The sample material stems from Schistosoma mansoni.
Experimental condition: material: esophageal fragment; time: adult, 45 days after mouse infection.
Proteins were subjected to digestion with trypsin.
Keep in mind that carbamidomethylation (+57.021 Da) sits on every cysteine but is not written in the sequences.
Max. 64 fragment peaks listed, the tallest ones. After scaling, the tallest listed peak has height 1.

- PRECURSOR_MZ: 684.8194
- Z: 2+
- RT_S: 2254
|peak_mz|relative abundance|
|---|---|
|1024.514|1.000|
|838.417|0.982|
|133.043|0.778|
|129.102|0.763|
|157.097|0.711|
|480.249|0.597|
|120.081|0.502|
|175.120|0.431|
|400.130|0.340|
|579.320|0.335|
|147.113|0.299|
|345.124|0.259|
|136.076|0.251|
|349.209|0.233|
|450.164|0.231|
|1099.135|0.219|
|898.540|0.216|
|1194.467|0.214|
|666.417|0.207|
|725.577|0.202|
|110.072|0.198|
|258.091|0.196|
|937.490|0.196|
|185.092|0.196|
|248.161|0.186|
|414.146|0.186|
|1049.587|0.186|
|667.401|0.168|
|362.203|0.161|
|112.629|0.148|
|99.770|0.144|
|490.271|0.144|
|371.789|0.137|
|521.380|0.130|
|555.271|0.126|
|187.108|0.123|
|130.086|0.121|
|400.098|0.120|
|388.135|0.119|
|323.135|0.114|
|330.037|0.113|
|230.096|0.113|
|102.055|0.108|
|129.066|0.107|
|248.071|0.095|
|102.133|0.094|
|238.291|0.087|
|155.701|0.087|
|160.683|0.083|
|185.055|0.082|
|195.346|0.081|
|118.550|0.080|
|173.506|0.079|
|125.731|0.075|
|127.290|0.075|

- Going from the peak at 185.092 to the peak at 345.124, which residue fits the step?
  The observed gap, 160.032, agrees with the residue mass of cysteine (C) with carbamidomethylation, 160.031.

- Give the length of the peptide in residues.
  Residues: 12.

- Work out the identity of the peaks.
  147.113 = y1, 248.161 = y2, 349.209 = y3, 480.249 = y4, 579.320 = y5, 838.417 = y7, 937.490 = y8, 1024.514 = y9, 185.092 = b2, 345.124 = b3, 129.102 = y1-H2O, 130.086 = y1-NH3, 414.146 = b4-H2O, 157.097 = a2, 187.108 = internal SV, 230.096 = internal PC-CO, 248.071 = internal CS, 258.091 = internal PC, 133.043 = immonium C(cam)

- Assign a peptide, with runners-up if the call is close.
    SPCSVCVVMTTK	confident

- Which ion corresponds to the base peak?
  The identity of the m/z 1024.514 peak is y9: the last 9 residues (SVCVVMTTK), charge 1+.

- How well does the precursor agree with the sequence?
  Referenced to the computed m/z of 684.8196, the error is -0.4 ppm.

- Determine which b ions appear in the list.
  b2 and b3.

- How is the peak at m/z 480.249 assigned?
  The annotation at m/z 480.249 is y4, which stands for the last 4 residues (MTTK), charge 1+.